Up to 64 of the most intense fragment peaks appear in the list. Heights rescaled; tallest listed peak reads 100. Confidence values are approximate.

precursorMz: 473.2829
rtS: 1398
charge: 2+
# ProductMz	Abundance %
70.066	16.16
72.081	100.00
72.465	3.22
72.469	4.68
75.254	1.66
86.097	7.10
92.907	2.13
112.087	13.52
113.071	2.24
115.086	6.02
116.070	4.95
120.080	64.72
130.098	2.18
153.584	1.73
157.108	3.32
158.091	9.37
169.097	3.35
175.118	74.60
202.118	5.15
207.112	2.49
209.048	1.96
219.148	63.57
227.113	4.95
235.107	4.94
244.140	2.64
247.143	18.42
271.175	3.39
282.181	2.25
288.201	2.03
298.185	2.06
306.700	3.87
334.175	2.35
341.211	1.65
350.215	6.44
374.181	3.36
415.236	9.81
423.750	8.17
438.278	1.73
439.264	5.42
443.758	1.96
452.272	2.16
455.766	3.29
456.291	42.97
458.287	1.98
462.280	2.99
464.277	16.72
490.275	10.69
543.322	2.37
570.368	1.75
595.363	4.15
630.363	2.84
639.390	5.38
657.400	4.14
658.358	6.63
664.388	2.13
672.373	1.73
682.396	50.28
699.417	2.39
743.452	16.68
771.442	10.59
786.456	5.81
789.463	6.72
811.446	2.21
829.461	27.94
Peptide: VFSRPALR
How sure: high, 99%
Mods: none; Formula: C43H72N14O10; Matched intensity: 88%; Protein match: Heat shock protein, Hsp20 family (NITMOv2_2089, A0A0K2GC20); Position in protein: 22-29; Organism: Nitrospira moscoviensis; Observed mass: 944.551 Da
Peak labels:
- 70.07: immonium P
- 72.08: immonium V
- 86.10: immonium L/I
- 112.09: immonium R-NH3
- 120.08: immonium F
- 157.11: y1-H2O
- 158.09: y1-NH3
- 169.10: PA internal
- 175.12: y1
- 207.11: FS-CO internal
- 219.15: a2
- 235.11: FS internal
- 244.14: SR internal
- 247.14: b2
- 271.18: y2-NH3
- 282.18: PAL internal
- 288.20: y2
- 298.19: y5-NH3²⁺
- 306.70: y5²⁺
- 334.18: b3
- 341.21: y6-H2O²⁺
- 350.22: y6²⁺
- 415.24: y7-NH3²⁺
- 423.75: y7²⁺
- 438.28: y4-H2O
- 439.26: y4-NH3
- 456.29: y4
- 462.28: a4
- 464.28: parent-H2O²⁺
- 490.28: b4
- 595.36: y5-NH3
- 658.36: b6
- 682.40: y6-NH3
- 699.42: y6
- 743.45: a7
- 771.44: b7
- 829.46: y7-NH3

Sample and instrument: Organism of origin: Nitrospira moscoviensis. Sample details: run type: fraction series; strain: M-1; genome: NZ_CP011801.1; material: cells; medium: NOB mineral salts medium with nitrite; setting: membrane bioreactor, steady state; extract: soluble protein fraction, high pH reversed-phase fractionated; fraction: high pH fraction 7. Digestion enzyme: trypsin. The data come from Q Exactive.